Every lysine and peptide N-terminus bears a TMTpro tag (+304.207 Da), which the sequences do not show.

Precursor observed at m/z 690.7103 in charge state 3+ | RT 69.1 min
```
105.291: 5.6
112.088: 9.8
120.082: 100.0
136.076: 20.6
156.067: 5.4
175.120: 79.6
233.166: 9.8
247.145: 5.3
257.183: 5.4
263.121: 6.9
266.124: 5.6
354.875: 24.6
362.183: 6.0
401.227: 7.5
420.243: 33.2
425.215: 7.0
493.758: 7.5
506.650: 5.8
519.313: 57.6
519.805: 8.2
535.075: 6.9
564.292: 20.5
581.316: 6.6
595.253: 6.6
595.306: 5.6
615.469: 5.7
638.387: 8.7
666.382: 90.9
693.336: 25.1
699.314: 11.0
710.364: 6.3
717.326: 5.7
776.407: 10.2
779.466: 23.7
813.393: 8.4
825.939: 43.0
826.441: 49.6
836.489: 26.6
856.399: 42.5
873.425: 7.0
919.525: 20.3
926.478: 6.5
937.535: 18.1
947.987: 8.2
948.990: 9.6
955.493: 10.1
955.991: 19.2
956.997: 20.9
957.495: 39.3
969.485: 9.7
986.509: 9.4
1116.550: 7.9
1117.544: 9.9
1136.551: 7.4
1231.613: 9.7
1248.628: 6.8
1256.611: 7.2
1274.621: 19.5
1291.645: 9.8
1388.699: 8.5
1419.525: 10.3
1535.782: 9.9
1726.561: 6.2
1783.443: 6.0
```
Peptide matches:
  DVFLGTFLYEYSRR (0.99)
Modified residues: only the fixed ones
Precursor mass error: +8.9 ppm
Bonds covered: 11 of 13
From protein: Albumin (Alb, P07724)
Neutral mass: 2069.109 Da
Fragment assignments: 112.088 immonium R-NH3, 120.082 immonium F, 136.076 immonium Y, 175.120 y1, 247.145 int VF, 401.227 y3-NH3, 420.243 b1, 493.758 y7++, 519.313 b2, 564.292 y4-NH3, 581.316 y4, 638.387 a3, 666.382 b3, 693.336 y5-NH3, 710.364 y5, 776.407 y12++, 779.466 b4, 825.939 y13++, 826.441 y13++ 13C, 836.489 b5, 856.399 y6-NH3, 873.425 y6, 919.525 b6-H2O, 937.535 b6, 969.485 y7-NH3, 986.509 y7, 1116.550 y8-NH3, 1117.544 y8-NH3 13C, 1274.621 y10-NH3, 1291.645 y10

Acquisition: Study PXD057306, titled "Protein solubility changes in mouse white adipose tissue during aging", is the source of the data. Sample source (organism): Mus musculus. Sample conditions: run type: fraction series; material: white adipose tissue; fraction: basic pH reverse phase fraction 12. Proteolysis: trypsin. The measurements used Q Exactive HF as the mass spectrometer and HCD for fragmentation.